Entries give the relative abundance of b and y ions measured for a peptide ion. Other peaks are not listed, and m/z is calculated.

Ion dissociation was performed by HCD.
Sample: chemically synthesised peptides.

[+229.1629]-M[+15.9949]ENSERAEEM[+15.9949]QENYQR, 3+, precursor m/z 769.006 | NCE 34
175.119 100% y1
580.284 100% y4
596.777 50% b8^2+
661.298 50% b9^2+
735.326 50% y11^2+
837.385 50% y6
863.367 50% b12^2+

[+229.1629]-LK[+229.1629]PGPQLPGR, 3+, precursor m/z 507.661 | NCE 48
165.100 1% y3^2+
175.119 78% y1
232.140 7% y2
329.193 77% y3
334.198 3% y6^2+
343.254 70% b1
350.760 62% b2^2+
399.286 6% b3^2+
411.235 1% y8^2+
427.797 100% b4^2+
442.277 21% y4
476.323 2% b5^2+
540.352 30% b6^2+
570.336 6% y5
589.864 6% y9^2+
667.389 13% y6
700.512 11% b2
724.410 15% y7
821.463 55% y8
854.586 3% b4

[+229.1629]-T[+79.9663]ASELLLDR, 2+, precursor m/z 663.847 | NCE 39
175.119 100% y1
290.146 7% y2
403.230 8% y3
411.184 8% b1
516.314 8% y4
629.398 19% y5
698.296 8% b4
758.441 5% y6
811.380 7% b5
845.473 14% y7
916.510 21% y8
924.464 3% b6
1037.548 2% b7

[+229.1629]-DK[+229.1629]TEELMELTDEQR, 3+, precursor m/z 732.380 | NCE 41
175.119 79% y1
303.178 54% y2
345.197 33% b1
351.731 6% b2^2+
402.255 8% b3^2+
432.220 66% y3
466.776 40% b4^2+
531.298 100% b5^2+
547.247 9% y4
587.840 65% b6^2+
648.295 17% y5
653.360 34% b7^2+
717.881 44% b8^2+
761.379 23% y6
774.423 10% b9^2+
882.461 4% b11^2+
890.421 17% y7
925.972 4% y13^2+
932.545 6% b4
1021.462 15% y8
1061.588 12% b5
1134.546 11% y9
1174.672 5% b6
1263.589 6% y10
1305.712 7% b7
1392.631 5% y11